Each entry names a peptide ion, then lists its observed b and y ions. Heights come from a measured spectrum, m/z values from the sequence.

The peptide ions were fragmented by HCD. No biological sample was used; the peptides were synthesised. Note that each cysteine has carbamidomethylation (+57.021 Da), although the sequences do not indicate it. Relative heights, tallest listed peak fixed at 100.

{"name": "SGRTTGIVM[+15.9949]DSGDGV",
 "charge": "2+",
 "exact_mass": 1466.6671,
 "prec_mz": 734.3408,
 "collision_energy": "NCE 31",
 "ions": [[118.09, 7, "y1"], [145.06, 6, "b2"], [175.11, 20, "y2"], [290.13, 14, "y3"], [301.16, 11, "b3"], [347.16, 10, "y4"], [386.72, 7, "b8^2"], [402.21, 6, "b4"], [434.19, 11, "y5"], [460.24, 9, "b9^2"], [503.26, 13, "b5"], [517.75, 6, "b10^2"], [549.22, 8, "y6"], [560.28, 13, "b6"], [561.27, 9, "b11^2"], [589.78, 3, "b12^2"], [647.29, 4, "b13^2"], [673.36, 86, "b7"], [696.25, 13, "y7"], [772.43, 100, "b8"], [795.32, 9, "y8"], [919.47, 40, "b9"], [1034.49, 30, "b10"], [1121.53, 16, "b11"], [1178.55, 16, "b12"], [1293.57, 11, "b13"], [1350.60, 5, "b14"]]}

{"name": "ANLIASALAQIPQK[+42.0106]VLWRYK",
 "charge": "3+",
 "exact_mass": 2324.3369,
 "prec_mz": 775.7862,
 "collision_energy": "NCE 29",
 "ions": [[186.09, 63, "b2"], [299.17, 59, "b3"], [310.18, 2, "y2"], [412.26, 9, "b4"], [466.28, 8, "y3"], [483.29, 2, "b5"], [630.37, 15, "y9^2"], [641.36, 1, "b7"], [652.36, 5, "y4"], [686.91, 5, "y10^2"], [750.94, 7, "y11^2"], [754.45, 1, "b8"], [765.44, 6, "y5"], [786.46, 21, "y12^2"], [843.00, 18, "y13^2"], [864.51, 4, "y6"], [878.52, 17, "y14^2"], [922.03, 43, "y15^2"], [957.55, 100, "y16^2"], [1014.09, 35, "y17^2"], [1034.61, 2, "y7"], [1070.64, 7, "y18^2"], [1163.68, 1, "b12"], [1259.73, 64, "y9"], [1372.81, 7, "y10"], [1500.87, 6, "y11"], [1571.91, 3, "y12"]]}

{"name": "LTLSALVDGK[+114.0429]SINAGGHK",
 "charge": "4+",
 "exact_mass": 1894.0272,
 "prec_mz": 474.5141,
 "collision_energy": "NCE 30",
 "ions": [[147.11, 10, "y1"], [215.14, 48, "b2"], [235.13, 2, "y5^2"], [284.17, 10, "y2"], [292.15, 4, "y6^2"], [341.19, 5, "y3"], [392.21, 3, "y8^2"], [398.21, 30, "y4"], [469.25, 33, "y5"], [486.29, 21, "b5"], [513.28, 16, "y9^2"], [541.79, 42, "y10^2"], [583.29, 60, "y6"], [599.30, 85, "y11^2"], [648.84, 53, "y12^2"], [696.38, 27, "y7"], [705.38, 27, "y13^2"], [740.90, 26, "y14^2"], [783.41, 78, "y8"], [784.41, 100, "y15^2"], [1025.55, 4, "y9"], [1082.57, 13, "y10"], [1197.60, 14, "y11"], [1296.67, 2, "y12"]]}

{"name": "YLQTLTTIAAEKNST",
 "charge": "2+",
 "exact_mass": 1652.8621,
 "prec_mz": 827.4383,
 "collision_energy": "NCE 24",
 "ions": [[120.07, 2, "y1"], [207.10, 7, "y2"], [277.15, 37, "b2"], [321.14, 7, "y3"], [405.21, 44, "b3"], [449.24, 47, "y4"], [506.26, 32, "b4"], [578.28, 30, "y5"], [619.34, 30, "b5"], [649.32, 48, "y6"], [689.36, 25, "y13^2"], [720.35, 96, "y7"], [724.39, 11, "b13^2"], [745.91, 5, "y14^2"], [767.91, 23, "b14^2"], [821.44, 9, "b7"], [833.44, 31, "y8"], [934.48, 46, "y9"], [1005.56, 7, "b9"], [1035.53, 100, "y10"], [1076.60, 5, "b10"], [1148.62, 28, "y11"], [1205.64, 5, "b11"], [1249.66, 46, "y12"], [1377.72, 19, "y13"], [1447.78, 5, "b13"]]}

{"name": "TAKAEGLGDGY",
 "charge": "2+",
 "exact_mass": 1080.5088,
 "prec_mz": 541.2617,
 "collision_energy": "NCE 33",
 "ions": [[173.09, 24, "b2"], [182.08, 100, "y1"], [239.10, 85, "y2"], [301.19, 7, "b3"], [354.13, 9, "y3"], [364.70, 2, "b8^2"], [372.22, 20, "b4"], [411.15, 10, "y4"], [422.21, 4, "b9^2"], [501.27, 20, "b5"], [524.24, 4, "y5"], [558.29, 19, "b6"], [581.26, 6, "y6"], [671.37, 39, "b7"], [843.42, 25, "b9"], [900.44, 15, "b10"], [909.43, 26, "y9"], [980.47, 4, "y10"]]}